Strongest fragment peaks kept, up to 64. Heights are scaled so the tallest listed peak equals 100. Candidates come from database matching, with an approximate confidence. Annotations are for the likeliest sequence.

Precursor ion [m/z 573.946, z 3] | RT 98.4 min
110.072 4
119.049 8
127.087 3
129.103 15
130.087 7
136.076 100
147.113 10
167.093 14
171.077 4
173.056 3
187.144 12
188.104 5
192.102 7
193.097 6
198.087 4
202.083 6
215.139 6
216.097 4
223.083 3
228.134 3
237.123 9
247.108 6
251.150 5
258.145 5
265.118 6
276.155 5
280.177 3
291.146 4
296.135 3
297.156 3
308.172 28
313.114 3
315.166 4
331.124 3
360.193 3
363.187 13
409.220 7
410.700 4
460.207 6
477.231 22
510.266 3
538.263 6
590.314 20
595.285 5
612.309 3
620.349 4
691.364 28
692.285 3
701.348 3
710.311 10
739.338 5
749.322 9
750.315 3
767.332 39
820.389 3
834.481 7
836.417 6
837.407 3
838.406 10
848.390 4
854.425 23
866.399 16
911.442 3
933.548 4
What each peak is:
110.072 H immonium
129.103 y1-H2O
130.087 y1-NH3
136.076 Y immonium
147.113 y1
173.056 int GD
187.144 int TL-CO
202.083 int NS
215.139 int TL
228.134 int LN
237.123 int YT-CO
247.108 int YT-H2O
258.145 y2-H2O
265.118 int YT
276.155 y2
280.177 a2
296.135 int H(+57.02)T
297.156 int LNS-H2O
308.172 b2
313.114 int NSE-H2O
315.166 int LNS
331.124 int NSE
363.187 y3
409.220 b3
460.207 y4-NH3
477.231 y4
510.266 a4
538.263 b4
590.314 y5
595.285 b5
691.364 y6
710.311 b6
739.338 a7
749.322 b7-H2O
767.332 b7
836.417 y7-H2O
837.407 y7-NH3
838.406 a8
848.390 b8-H2O
854.425 y7
866.399 b8
Ranking:
1. LH(+57.02)TEGDGVYTLNSEK | 45%
2. (+57.02)-LHTEGDGVYTLNSEK | 30%

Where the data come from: Organism of origin: Canis lupus familiaris. Recorded for this sample: material: serum; extract: SCX elution 100 mM NH4HCO3. For digestion, trypsin was used. Acquisition was done on Q Exactive.